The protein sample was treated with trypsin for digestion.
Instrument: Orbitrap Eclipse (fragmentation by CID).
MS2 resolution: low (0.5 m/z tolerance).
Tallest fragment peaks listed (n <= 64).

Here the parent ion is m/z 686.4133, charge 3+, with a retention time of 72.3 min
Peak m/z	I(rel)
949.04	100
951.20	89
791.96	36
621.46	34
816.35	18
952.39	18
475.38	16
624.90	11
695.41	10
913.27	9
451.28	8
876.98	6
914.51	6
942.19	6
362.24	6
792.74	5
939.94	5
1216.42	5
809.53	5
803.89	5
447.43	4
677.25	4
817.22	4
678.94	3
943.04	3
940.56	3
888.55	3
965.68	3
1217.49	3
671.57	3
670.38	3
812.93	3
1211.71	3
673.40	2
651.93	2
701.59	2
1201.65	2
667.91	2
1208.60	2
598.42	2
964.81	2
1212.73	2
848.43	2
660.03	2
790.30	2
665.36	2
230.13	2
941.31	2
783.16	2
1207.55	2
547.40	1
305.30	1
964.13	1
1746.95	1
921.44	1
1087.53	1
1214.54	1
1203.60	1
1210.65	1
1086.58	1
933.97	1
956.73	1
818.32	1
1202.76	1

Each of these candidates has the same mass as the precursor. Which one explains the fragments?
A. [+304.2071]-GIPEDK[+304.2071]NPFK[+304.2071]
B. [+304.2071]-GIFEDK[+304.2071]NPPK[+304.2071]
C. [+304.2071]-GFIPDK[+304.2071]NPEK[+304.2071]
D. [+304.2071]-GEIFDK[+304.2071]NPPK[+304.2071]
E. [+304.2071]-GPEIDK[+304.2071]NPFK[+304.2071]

[+304.2071]-GIPEDK[+304.2071]NPFK[+304.2071], labeled A.

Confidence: confident
Fragment assignments:
b1 362.24
y1 451.28
b2 475.38
y2 598.42
y5(2+) 621.46
b6(2+) 624.90
y6(2+) 678.94
y3 695.41
b4 701.59
y8(2+) 791.96
b9(2+) 803.89
y4 809.53
b5 816.35
b5 M+1 817.22